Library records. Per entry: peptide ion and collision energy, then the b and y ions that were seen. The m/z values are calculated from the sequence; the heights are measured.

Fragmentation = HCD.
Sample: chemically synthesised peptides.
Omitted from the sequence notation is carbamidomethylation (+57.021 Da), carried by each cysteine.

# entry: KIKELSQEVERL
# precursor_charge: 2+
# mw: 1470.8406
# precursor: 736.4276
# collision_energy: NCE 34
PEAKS
615.838: 10000 (y10^2)
860.447: 9974 (y7)
1102.574: 8874 (y9)
973.531: 8695 (y8)
1230.669: 7497 (y10)
242.186: 4116 (b2)
773.415: 2392 (y6)
288.203: 2334 (y2)
1343.753: 1922 (y11)
672.380: 1743 (y11^2)
645.357: 1707 (y5)
516.314: 1699 (y4)
370.281: 1313 (b3)
417.246: 1055 (y3)
612.408: 1041 (b5)
499.324: 925 (b4)
132.102: 882 (y1)
670.880: 487 (b11^2)
1184.652: 337 (b10)
699.440: 305 (b6)
827.499: 294 (b7)
$$$$

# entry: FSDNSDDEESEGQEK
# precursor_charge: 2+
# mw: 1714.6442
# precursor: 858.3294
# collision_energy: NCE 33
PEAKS
461.235: 10000 (y4)
677.310: 9053 (y6)
806.353: 7656 (y7)
1165.449: 7437 (y10)
1252.481: 6699 (y11)
1050.422: 5767 (y9)
935.395: 4971 (y8)
235.108: 4453 (b2)
1481.551: 4006 (y13)
590.278: 3433 (y5)
147.113: 2996 (y1)
276.155: 2959 (y2)
350.135: 2595 (b3)
1366.524: 2039 (y12)
404.214: 1370 (y3)
$$$$

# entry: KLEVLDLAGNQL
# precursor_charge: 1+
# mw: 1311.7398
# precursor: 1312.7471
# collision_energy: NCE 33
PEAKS
698.408: 10000 (b6)
882.529: 7188 (b8)
583.381: 6411 (b5)
811.492: 6167 (b7)
470.297: 3770 (b4)
1053.594: 2625 (b10)
371.229: 2369 (b3)
939.551: 2285 (b9)
1181.652: 2009 (b11)
242.186: 1069 (b2)
615.346: 862 (y6)
260.160: 646 (y2)
502.262: 508 (y5)
843.457: 479 (y8)
431.225: 368 (y4)
374.203: 345 (y3)
730.373: 282 (y7)
$$$$

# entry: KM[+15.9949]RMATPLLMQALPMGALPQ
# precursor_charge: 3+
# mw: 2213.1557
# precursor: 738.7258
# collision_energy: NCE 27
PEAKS
244.129: 10000 (y2)
986.024: 3794 (b18^2)
929.482: 2986 (b17^2)
751.406: 2457 (b13^2)
147.076: 1589 (y1)
893.964: 800 (b16^2)
694.864: 792 (b12^2)
1501.805: 483 (b13)
897.486: 453 (y9)
357.213: 430 (y3)
659.346: 293 (b11^2)
865.453: 279 (b15^2)
735.364: 232 (b6)
713.365: 207 (y7)
799.933: 172 (b14^2)
529.796: 108 (b9^2)
$$$$